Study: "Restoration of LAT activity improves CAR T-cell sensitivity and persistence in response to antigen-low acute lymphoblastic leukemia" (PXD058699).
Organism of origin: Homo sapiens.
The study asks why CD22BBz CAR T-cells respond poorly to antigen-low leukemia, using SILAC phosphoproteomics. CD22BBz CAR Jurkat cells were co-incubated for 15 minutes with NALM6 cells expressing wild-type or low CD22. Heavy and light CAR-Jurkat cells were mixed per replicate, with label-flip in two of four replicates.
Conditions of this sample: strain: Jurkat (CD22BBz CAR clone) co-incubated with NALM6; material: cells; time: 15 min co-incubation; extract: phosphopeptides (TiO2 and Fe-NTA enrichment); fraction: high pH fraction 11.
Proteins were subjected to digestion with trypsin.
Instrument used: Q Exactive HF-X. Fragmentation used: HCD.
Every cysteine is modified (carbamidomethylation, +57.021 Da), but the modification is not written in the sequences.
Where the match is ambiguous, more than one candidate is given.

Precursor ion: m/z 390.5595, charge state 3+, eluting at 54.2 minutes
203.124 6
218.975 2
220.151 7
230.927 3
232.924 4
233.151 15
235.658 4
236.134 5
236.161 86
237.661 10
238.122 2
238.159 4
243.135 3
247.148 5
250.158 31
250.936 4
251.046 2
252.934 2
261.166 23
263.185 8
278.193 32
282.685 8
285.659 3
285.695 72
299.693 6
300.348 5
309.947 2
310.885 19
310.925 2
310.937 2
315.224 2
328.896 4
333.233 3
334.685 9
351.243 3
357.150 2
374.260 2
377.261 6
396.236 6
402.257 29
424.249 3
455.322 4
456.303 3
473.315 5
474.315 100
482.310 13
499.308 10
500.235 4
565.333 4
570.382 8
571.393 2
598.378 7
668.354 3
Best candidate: GR(+6)LS(ph)PVPVPR(+6) (firm, 99%)
Modifications: a heavy SILAC label on R2, phosphorylation on S4 and a heavy SILAC label on R10
Molecular formula: C36[13C]12H85N16O15P
Theoretical neutral mass: 1168.6521 Da
Bond coverage: 6 of 9
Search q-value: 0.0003
Protein's organism: Homo sapiens
Fragment ions: 278.19 -> y2 +PR(+6); 377.26 -> y3 +V; 474.32 -> y4 +P; 237.66 -> y4^2; 220.15 -> b2 +GR(+6); 333.23 -> b3 +L; 500.24 -> b4 +S(ph); 261.17 -> y2-17; 456.30 -> y4-18; 203.12 -> b2-17; 315.22 -> b3-18; 402.26 -> b4-98; 499.31 -> b5-98; 250.16 -> b5-98^2; 598.38 -> b6-98; 299.69 -> b6-98^2